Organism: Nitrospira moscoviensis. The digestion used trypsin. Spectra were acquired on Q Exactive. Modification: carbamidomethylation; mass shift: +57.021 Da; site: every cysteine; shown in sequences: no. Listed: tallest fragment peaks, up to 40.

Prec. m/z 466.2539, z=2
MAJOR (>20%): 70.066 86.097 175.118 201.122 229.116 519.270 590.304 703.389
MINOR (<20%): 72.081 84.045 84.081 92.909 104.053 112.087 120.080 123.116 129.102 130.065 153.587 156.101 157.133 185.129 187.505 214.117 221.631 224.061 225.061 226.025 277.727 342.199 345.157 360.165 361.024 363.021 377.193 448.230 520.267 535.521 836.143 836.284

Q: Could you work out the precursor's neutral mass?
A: With 1.00728 as the proton mass, (m/z − 1.00728) × 2 = 930.493 Da.

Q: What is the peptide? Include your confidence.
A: DLLAAAMAR
Confidence: firm, 99%
Other possibilities: none in contention

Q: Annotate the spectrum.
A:
175.118 → y1
377.193 → y3
448.230 → y4
519.270 → y5
590.304 → y6
703.389 → y7
229.116 → b2
342.199 → b3
360.165 → y3-NH3
201.122 → a2
157.133 → LA-CO internal
185.129 → LA internal
214.117 → AAA internal
345.157 → AAAM internal
86.097 → imm. L/I
104.053 → imm. M
112.087 → imm. R-NH3

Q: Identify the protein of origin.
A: histidine kinase (NITMOv2_1112, A0A0K2G9B4), residues 205 to 213.

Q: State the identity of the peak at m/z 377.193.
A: The m/z 377.193 peak is y3, meaning the last 3 residues (MAR), charge 1+.